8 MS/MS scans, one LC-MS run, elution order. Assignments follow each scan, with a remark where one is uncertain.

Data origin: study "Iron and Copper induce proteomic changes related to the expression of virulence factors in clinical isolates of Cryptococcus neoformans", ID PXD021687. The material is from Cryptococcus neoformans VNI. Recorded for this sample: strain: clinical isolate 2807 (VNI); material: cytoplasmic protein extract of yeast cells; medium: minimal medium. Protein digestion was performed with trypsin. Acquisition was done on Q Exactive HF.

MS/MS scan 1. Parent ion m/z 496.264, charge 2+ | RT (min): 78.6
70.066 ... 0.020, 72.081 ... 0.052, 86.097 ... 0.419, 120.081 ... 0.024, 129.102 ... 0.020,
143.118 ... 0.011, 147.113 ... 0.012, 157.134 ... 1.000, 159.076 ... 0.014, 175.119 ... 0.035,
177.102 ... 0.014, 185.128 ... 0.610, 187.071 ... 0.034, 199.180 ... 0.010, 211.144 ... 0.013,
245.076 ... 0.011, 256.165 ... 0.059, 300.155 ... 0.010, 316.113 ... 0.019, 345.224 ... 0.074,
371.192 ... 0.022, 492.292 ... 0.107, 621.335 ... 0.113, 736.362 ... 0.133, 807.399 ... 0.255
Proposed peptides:
1) ALADEFGLR (99%)
Molecular formula: C44H70N12O14; Intensity explained: 95%; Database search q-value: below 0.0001; Order not fixed by the main ion series: A1-L2, G7-L8
Fragment matches:
* 86.097 = immonium L/I
* 120.081 = immonium F
* 157.134 = a2
* 159.076 = internal-AD-CO
* 175.119 = y1
* 185.128 = b2
* 187.071 = internal-AD
* 245.076 = internal-DE
* 256.165 = b3
* 300.155 = internal-LAD
* 316.113 = internal-ADE
* 345.224 = y3
* 371.192 = b4
* 492.292 = y4
* 621.335 = y5
* 736.362 = y6
* 807.399 = y7

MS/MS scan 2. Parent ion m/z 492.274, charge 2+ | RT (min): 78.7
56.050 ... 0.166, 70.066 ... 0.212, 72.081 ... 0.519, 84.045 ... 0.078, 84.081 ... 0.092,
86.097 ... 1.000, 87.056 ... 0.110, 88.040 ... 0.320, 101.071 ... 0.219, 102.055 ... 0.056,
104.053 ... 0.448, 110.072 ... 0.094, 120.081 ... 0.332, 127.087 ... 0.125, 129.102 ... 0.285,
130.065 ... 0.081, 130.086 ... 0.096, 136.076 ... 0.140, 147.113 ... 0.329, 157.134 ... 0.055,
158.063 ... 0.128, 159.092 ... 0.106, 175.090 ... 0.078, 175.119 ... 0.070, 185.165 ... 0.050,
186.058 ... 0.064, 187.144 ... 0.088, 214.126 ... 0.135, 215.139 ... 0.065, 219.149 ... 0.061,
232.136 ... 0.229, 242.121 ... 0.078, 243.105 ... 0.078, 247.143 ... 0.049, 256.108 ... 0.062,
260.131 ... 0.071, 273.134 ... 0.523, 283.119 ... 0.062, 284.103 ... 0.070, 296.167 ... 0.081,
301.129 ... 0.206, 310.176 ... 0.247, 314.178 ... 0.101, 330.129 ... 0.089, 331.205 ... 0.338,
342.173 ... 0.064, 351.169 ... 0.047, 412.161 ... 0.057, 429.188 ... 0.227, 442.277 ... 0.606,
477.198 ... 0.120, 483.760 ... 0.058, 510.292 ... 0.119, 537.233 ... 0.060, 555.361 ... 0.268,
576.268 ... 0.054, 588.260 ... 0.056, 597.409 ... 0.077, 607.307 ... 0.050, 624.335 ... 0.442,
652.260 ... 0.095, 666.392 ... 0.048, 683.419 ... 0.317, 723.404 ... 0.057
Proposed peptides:
1) NWQIPLGR (99%)
Molecular formula: C45H70N14O11; Intensity explained: 40%; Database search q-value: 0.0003; Order not fixed by the main ion series: N1-W2, P5-G7
Fragment matches:
* 70.066 = immonium P
* 84.045 = immonium Q-NH3
* 86.097 = immonium L/I
* 87.056 = a1
* 101.071 = immonium Q
* 159.092 = immonium W
* 175.119 = y1
* 273.134 = a2
* 283.119 = b2-H2O
* 284.103 = b2-NH3
* 301.129 = b2
* 412.161 = b3-NH3
* 429.188 = b3
* 442.277 = y4
* 483.760 = prec-NH3++
* 555.361 = y5
* 666.392 = y6-NH3
* 683.419 = y6

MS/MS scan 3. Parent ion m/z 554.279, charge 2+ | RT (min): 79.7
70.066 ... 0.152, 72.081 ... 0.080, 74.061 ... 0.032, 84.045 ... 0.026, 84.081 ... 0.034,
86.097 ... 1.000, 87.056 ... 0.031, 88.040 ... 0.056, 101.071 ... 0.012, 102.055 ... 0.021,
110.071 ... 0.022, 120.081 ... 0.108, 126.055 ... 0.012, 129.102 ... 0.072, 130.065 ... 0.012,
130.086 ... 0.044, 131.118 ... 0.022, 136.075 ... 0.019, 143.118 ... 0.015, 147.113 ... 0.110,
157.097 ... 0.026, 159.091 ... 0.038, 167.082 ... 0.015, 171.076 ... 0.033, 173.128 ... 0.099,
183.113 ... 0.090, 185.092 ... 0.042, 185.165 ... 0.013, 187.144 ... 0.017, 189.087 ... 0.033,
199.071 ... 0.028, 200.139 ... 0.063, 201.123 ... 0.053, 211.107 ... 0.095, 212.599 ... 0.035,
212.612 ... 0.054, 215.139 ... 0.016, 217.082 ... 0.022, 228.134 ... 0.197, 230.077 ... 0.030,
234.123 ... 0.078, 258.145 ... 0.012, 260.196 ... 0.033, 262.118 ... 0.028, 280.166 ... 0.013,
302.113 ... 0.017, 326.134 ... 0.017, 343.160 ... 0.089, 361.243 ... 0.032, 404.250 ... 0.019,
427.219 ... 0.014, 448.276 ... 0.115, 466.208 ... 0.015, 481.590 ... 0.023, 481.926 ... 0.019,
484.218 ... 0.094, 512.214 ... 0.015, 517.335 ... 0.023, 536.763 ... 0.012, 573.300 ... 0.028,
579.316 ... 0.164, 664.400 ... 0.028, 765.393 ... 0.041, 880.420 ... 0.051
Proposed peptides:
1) LNDWMSTLK (99%)
Molecular formula: C49H78N12O15S; Intensity explained: 64%; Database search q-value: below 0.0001; Order not fixed by the main ion series: L1-N2
Fragment matches:
* 74.061 = immonium T
* 84.081 = immonium K-NH3
* 86.097 = immonium L/I
* 87.056 = immonium N
* 88.040 = immonium D
* 129.102 = y1-H2O
* 130.086 = y1-NH3
* 147.113 = y1
* 159.091 = immonium W
* 171.076 = internal-ST-H2O
* 187.144 = internal-TL-CO
* 189.087 = internal-ST
* 200.139 = a2
* 211.107 = b2-NH3
* 215.139 = internal-TL
* 228.134 = b2
* 230.077 = internal-ND
* 260.196 = y2
* 302.113 = internal-DW
* 326.134 = b3-NH3
* 343.160 = b3
* 361.243 = y3
* 448.276 = y4
* 512.214 = b4-NH3
* 579.316 = y5
* 765.393 = y6
* 880.420 = y7

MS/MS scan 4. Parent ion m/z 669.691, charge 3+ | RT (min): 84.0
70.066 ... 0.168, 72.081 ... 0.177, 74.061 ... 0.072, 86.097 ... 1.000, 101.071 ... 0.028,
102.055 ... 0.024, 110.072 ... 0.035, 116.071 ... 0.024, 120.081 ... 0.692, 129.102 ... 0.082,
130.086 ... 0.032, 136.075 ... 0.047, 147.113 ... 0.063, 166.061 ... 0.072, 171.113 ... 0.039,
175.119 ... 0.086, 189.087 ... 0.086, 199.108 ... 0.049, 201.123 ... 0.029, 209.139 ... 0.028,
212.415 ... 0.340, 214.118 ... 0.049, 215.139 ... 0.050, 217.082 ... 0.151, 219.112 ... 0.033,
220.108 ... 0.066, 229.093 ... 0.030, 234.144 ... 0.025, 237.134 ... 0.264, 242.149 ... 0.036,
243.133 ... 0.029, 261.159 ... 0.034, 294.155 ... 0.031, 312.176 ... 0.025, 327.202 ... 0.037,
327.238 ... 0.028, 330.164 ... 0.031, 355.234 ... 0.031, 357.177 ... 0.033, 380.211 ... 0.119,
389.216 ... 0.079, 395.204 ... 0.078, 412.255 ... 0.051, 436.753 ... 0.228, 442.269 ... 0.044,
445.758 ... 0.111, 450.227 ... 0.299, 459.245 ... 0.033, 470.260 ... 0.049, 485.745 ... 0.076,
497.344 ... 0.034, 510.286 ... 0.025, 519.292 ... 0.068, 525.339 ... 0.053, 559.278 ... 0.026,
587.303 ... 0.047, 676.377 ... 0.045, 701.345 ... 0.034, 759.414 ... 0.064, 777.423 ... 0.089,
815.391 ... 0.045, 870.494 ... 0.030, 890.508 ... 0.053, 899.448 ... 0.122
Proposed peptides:
1) VHGTPLATLFAPTNGAFHR (99%)
Molecular formula: C92H139N27O24; Intensity explained: 72%; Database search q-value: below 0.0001; Order not fixed by the main ion series: V1-H2, P5-A7, P12-T13, G15-A16
Fragment matches:
* 70.066 = immonium P
* 72.081 = immonium V
* 74.061 = immonium T
* 86.097 = immonium L/I
* 110.072 = immonium H
* 120.081 = immonium F
* 171.113 = internal-TP-CO
* 175.119 = y1
* 199.108 = internal-TP
* 209.139 = a2
* 215.139 = internal-TL
* 219.112 = internal-FA
* 237.134 = b2
* 261.159 = internal-LF
* 294.155 = b3
* 312.176 = y2
* 380.211 = b8-H2O++
* 389.216 = b8++
* 395.204 = b4
* 436.753 = b9-H2O++
* 445.758 = b9++
* 450.227 = y8++
* 459.245 = y3
* 485.745 = y9++
* 510.286 = b10-H2O++
* 519.292 = b10++
* 559.278 = y10++
* 587.303 = y5
* 676.377 = b7
* 701.345 = y6
* 759.414 = b8-H2O
* 777.423 = b8
* 890.508 = b9
* 899.448 = y8

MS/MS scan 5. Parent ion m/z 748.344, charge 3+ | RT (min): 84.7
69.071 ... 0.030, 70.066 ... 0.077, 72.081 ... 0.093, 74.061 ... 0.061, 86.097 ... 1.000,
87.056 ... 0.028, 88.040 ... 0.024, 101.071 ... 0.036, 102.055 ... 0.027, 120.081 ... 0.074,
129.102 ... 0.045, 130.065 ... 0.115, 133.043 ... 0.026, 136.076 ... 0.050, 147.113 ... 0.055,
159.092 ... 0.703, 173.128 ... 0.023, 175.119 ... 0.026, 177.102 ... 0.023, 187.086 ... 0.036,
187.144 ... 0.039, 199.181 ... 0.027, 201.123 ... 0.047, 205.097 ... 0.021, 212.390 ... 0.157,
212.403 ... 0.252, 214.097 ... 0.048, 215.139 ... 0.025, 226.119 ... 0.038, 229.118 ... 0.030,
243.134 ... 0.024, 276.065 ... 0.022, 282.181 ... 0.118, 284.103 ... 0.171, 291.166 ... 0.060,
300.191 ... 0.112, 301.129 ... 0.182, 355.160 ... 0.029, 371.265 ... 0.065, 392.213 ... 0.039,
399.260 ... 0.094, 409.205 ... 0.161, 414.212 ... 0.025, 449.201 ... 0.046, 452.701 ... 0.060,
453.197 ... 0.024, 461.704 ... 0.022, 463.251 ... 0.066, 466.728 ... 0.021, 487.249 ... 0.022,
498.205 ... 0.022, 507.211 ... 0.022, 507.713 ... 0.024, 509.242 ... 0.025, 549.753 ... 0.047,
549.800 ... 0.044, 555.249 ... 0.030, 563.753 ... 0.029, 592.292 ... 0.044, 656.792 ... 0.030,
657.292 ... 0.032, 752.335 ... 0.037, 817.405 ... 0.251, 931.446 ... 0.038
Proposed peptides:
1) FRGFEDC[+57.0215]TIWNPQEATGSK (99%)
Molecular formula: C98H143N27O32S; Intensity explained: 65%; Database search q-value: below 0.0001; Order not fixed by the main ion series: F1-D6, C7-T8, P12-Q13, G17-S18
Fragment matches:
* 70.066 = immonium P
* 74.061 = y1++
* 86.097 = immonium L/I
* 87.056 = immonium N
* 88.040 = immonium D
* 101.071 = immonium Q
* 102.055 = immonium E
* 120.081 = immonium F
* 129.102 = y1-H2O
* 133.043 = immonium C(cam)
* 147.113 = y1
* 159.092 = immonium W
* 177.102 = internal-GF-CO
* 187.144 = internal-TI-CO
* 205.097 = internal-GF
* 215.139 = internal-TI
* 226.119 = internal-PQ
* 276.065 = internal-DC[+57.0215]
* 291.166 = y3
* 301.129 = internal-WN
* 355.160 = internal-PQE
* 392.213 = y4
* 409.205 = y8++
* 414.212 = internal-IWN
* 463.251 = y5
* 498.205 = b8-H2O++
* 507.211 = b8++
* 507.713 = b8++ isotope
* 563.753 = b9++
* 592.292 = y6
* 656.792 = b10++
* 657.292 = b10++ isotope
* 752.335 = b6
* 817.405 = y8
* 931.446 = y9

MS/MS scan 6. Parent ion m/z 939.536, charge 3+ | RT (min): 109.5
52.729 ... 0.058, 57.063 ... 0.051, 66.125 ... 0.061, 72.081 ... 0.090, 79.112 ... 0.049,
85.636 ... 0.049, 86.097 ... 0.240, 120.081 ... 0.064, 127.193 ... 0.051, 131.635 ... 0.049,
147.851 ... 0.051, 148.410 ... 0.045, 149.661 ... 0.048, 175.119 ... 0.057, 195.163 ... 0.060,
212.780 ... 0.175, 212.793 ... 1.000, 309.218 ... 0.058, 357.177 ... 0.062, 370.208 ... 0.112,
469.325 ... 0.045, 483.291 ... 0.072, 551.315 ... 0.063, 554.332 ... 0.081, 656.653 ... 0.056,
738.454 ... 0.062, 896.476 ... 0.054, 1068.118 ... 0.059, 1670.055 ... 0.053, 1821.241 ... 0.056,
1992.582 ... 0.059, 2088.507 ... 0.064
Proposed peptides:
1) VAAQIALAAEPPLPITSVDKANVLATSR (60%)
Fragment matches:
* 72.081 = immonium V
* 86.097 = immonium L/I
* 175.119 = y1
* 370.208 = b4
* 483.291 = b5
* 554.332 = b6
* 738.454 = b8

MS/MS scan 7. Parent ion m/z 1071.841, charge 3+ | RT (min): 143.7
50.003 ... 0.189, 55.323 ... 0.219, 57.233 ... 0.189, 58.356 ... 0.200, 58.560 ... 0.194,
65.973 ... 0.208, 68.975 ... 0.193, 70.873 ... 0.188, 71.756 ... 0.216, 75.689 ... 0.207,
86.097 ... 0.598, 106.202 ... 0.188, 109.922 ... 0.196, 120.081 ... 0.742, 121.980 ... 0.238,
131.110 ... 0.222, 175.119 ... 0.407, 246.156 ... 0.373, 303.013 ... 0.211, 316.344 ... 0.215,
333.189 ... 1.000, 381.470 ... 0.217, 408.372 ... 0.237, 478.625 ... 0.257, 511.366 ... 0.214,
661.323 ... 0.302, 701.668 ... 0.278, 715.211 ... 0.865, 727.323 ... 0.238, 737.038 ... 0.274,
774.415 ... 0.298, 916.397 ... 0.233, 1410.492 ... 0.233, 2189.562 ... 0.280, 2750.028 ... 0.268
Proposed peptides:
1) VGPETENVYGDEFFANIDGVTNALDNVSAR (60%)
Fragment matches:
* 86.097 = immonium L/I
* 120.081 = immonium F
* 175.119 = y1
* 246.156 = y2
* 333.189 = y3
* 661.323 = y6
* 727.323 = b7
* 774.415 = y7

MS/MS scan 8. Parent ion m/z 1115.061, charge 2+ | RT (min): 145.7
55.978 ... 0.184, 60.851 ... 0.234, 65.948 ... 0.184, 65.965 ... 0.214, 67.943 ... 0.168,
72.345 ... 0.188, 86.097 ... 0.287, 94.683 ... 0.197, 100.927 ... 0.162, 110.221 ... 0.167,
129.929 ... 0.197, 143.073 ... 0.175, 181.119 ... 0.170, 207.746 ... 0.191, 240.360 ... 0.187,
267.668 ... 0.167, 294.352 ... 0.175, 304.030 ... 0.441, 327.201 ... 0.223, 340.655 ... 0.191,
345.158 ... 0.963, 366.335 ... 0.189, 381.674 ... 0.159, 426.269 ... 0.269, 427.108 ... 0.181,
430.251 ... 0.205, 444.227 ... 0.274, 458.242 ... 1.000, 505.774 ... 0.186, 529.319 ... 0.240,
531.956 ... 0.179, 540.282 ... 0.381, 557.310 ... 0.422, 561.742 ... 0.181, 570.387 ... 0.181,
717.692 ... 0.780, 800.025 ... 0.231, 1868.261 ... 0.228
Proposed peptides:
1) MNVLVPTVFAQPNFFDAYR (60%)
Fragment matches:
* 86.097 = immonium L/I
* 327.201 = internal-NVL
* 345.158 = b3
* 426.269 = internal-NVLV
* 430.251 = a4
* 444.227 = internal-FAQP
* 458.242 = b4
* 529.319 = a5
* 540.282 = b5-NH3
* 557.310 = b5